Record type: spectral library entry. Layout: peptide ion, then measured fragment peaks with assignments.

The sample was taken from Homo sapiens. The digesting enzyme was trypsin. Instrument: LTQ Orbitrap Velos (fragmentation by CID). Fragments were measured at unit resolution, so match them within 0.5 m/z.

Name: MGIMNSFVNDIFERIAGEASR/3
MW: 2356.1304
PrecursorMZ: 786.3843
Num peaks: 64
302.14 9 b3
357.23 3
494.77 3
519.19 5
530.41 3
568.58 7
571.37 2
590.39 4 y6
599.31 5
611.37 3
616.46 2
617.31 3 b6-NH3
625.12 9 y11^2+
625.99 2
680.24 4
681.09 2
682.66 5
685.73 5
686.47 6
716.85 2
718.05 4
724.52 3
729.79 2
737.85 3
739.66 26 y13^2+
740.47 6
746.44 3
747.32 2
759.31 2
789.20 2
790.20 4
828.09 2 b14^2+
856.82 3
857.56 5
862.76 55 y15^2+
863.55 20
870.67 3
874.93 4
876.38 2
877.79 2
897.47 5
906.25 55 y16^2+
907.09 23
911.72 3
937.67 2
945.89 2
954.23 11 y17-H2O^2+
955.22 9
956.28 2
963.19 100 y17^2+
964.07 41
965.03 3
978.75 11
1020.08 15
1021.15 5
1028.70 78 y18^2+
1029.55 39
1033.89 2
1085.24 3 y19^2+
1086.24 6
1105.24 4
1113.78 11 y20^2+
1114.84 11
1143.38 3
ID confidence: confident